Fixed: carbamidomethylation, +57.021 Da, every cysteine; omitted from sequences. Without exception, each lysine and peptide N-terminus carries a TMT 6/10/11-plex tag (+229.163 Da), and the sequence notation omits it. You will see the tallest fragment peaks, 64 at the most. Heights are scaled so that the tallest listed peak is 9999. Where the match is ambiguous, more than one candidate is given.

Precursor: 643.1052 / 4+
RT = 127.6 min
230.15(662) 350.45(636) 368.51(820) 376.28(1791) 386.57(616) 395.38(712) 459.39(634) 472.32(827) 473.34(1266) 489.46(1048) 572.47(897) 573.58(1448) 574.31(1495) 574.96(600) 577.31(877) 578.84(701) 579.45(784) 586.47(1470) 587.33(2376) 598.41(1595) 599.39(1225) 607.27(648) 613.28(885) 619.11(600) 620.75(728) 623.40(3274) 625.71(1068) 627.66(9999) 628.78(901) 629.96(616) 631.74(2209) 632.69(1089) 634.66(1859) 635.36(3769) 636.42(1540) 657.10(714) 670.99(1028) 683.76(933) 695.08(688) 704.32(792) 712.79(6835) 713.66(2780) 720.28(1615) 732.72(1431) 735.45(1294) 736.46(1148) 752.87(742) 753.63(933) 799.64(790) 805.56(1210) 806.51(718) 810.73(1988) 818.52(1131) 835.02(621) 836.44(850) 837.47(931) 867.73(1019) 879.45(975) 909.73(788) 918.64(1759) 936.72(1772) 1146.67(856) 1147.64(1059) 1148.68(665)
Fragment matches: y4 at 598.41, y5 at 735.45, y5²⁺ at 368.51, y6 at 836.44, y9 at 1146.67, b2 at 472.32, b3 at 635.36, b11²⁺ at 867.73, b8²⁺ or b14³⁺ at 712.79, b3 13C at 636.42
Likeliest peptide: ELYPGNYKPNVTHYFLR
Confidence in the match: 99%
Not ruled out: nothing close
Elemental formula: C116[13C]8H183N27[15N]2O30
Precursor mass error: +0.9 ppm
Explained intensity: 22%
From protein: NAD-dependent protein deacetylase sirtuin-3, mitochondrial (SIRT3, Q9NTG7)
Position in protein: 198-214
Species: Homo sapiens

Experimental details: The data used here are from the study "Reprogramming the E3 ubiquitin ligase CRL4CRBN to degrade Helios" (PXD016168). The biological material was derived from Homo sapiens. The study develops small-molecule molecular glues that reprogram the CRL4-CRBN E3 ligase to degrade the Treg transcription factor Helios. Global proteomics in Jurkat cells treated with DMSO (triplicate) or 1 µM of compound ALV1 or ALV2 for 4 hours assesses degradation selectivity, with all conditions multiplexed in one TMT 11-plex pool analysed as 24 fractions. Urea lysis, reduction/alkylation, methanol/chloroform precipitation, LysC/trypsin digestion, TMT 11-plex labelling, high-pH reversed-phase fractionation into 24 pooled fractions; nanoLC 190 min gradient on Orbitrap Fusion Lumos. Proteolytic enzyme: trypsin. How were the spectra acquired? On Orbitrap Fusion Lumos, using CID. Expect fragment mass errors of up to 0.5 m/z.